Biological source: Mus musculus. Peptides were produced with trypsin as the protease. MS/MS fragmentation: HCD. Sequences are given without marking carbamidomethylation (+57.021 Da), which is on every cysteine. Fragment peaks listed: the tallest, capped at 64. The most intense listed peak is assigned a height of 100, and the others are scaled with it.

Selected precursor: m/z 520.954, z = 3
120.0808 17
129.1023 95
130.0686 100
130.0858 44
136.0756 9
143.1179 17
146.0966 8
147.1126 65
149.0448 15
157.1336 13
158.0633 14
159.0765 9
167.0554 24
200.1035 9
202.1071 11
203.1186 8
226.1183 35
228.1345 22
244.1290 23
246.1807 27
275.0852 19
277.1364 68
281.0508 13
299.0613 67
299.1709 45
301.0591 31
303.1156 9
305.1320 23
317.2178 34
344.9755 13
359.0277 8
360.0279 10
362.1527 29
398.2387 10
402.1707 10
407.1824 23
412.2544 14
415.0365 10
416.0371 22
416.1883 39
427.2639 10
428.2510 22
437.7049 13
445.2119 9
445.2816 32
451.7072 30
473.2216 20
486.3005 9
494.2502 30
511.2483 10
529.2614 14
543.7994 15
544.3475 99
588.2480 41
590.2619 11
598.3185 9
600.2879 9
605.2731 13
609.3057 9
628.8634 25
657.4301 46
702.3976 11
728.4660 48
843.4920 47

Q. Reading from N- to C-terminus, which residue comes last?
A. Lysine, symbol K.

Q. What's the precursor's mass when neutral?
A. In daltons, 1559.840, from (m/z − 1.00728) × 3.

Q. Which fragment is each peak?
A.
m/z 147.11: y1 +K
m/z 246.18: y2 +V
m/z 317.22: y3 +A
m/z 544.35: y5 +VQ
m/z 657.43: y6 +I
m/z 728.47: y7 +A
m/z 843.49: y8 +D
m/z 486.30: y9++ +K
m/z 628.86: y12++ +GID
m/z 702.40: y13++ +F
m/z 158.06: b1 +[Delta:H(2)C(2)]-M
m/z 305.13: b2 +F
m/z 362.15: b3 +G
m/z 590.26: b5 +ID
m/z 129.10: y1-H2O
m/z 130.09: y1-NH3
m/z 427.26: y4-H2O
m/z 428.25: y4-NH3
m/z 130.07: a1
m/z 277.14: a2
m/z 200.10: int. QA
m/z 228.13: int. VQ
m/z 244.13: int. DK
m/z 299.17: int. VQA
m/z 398.24: int. VQAV
m/z 412.25: int. AIVQ
m/z 120.08: immonium F

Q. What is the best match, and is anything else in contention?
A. [Delta:H(2)C(2)]-MFGIDKDAIVQAVK
Chance of being right: 0.90

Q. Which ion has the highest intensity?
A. Ion: a1. m/z: 130.0686. Corresponds to the first residue (M), charge 1+, minus CO.

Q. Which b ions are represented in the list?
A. b1, b2, b3 and b5.

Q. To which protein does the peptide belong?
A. Transketolase (Tkt, P40142), residues 604 to 617.

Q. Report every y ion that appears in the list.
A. y1, y2, y3, y5, y6, y7, y8, y9, y12 and y13.